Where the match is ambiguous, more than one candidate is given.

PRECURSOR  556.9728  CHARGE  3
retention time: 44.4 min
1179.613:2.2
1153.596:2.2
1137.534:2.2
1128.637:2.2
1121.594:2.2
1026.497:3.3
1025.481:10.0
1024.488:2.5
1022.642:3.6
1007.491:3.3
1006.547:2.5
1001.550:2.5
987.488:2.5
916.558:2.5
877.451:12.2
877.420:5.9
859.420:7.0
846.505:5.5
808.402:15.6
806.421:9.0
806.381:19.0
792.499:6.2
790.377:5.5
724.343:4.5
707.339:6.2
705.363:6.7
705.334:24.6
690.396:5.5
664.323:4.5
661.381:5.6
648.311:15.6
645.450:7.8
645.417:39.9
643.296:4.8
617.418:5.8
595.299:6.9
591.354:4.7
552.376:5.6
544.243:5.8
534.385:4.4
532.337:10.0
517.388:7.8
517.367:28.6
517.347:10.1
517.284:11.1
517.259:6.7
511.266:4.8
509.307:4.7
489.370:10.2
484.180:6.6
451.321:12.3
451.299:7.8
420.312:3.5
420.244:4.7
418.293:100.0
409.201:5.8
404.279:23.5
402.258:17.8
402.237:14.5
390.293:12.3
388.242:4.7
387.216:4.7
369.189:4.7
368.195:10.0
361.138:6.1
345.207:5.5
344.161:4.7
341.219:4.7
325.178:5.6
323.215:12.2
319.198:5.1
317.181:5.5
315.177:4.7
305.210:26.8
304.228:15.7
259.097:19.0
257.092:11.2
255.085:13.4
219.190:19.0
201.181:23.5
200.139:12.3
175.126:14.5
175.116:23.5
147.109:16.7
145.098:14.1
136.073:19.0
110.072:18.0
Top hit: (itraq8)-LVQFATGMDNIR - very high
Modifications: an iTRAQ 8-plex tag on the N-terminus | Elemental formula: C66[13C]7H121N20[15N]O21S | Explained intensity: 36% | Bonds covered: 8 of 11 | Protein's organism: Arachis hypogaea | Observed mass: 1667.897 Da | Stretches of unproven order: M8-I11
Fragment annotation: 175.116 is y1 | 305.210 is tag ion | 344.161 is y6-H2O++ | 418.293 is b1 | 489.370 is a2 | 517.367 is b2 | 617.418 is a3 | 645.417 is b3 | 648.311 is y5 | 705.334 is y6 | 792.499 is b4 | 806.381 is y7 | 846.505 is b5-NH3 | 859.420 is y8-H2O | 877.420 is y8 | 1024.488 is y9

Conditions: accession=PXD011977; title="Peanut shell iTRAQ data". The analysed material came from Arachis hypogaea. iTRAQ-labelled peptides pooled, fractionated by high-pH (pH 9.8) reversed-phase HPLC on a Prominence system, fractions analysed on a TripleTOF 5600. Sample conditions: run type: fraction series; material: shell; extract: high-pH reversed-phase peptide fraction; itraq channels: mixed treatment conditions. Protein digestion was performed with trypsin. Acquired on TripleTOF 5600.